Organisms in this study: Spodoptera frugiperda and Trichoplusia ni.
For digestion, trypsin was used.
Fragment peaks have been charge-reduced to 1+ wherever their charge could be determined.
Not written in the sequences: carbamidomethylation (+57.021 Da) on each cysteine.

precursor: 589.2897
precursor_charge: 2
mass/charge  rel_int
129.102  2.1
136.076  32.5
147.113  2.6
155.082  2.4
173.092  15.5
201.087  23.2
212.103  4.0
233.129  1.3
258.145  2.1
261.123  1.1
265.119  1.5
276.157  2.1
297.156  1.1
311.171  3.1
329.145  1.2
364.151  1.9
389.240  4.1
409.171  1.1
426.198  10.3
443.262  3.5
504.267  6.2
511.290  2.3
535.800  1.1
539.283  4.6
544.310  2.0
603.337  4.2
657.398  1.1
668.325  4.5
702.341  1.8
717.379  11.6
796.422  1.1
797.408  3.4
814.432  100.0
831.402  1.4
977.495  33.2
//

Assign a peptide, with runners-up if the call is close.
#1 AEYPNVDIEK 99%

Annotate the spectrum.
y1-H2O 129.102; Y immonium 136.076; y1 147.113; a2 173.092; b2 201.087; internal-PN 212.103; internal-YP-CO 233.129; y2-H2O 258.145; internal-YP 261.123; y2 276.157; internal-PNV 311.171; internal-NVD 329.145; b3 364.151; y3 389.240; internal-PNVD 426.198; y4 504.267; internal-PNVDI 539.283; y5 603.337; internal-PNVDIE 668.325; y6 717.379; y7-H2O 796.422; y7-NH3 797.408; y7 814.432; y8 977.495

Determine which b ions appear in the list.
b2 and b3.

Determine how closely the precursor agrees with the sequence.
Error in ppm: -1.2 (calculated m/z 589.2904).

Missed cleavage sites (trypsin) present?
None.

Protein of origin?
Large ribosomal subunit protein uL29m (LOC113502576, A0A7E5WGZ5, Trichoplusia ni), residues 227 to 236; it is shared, with other genes numbering 1.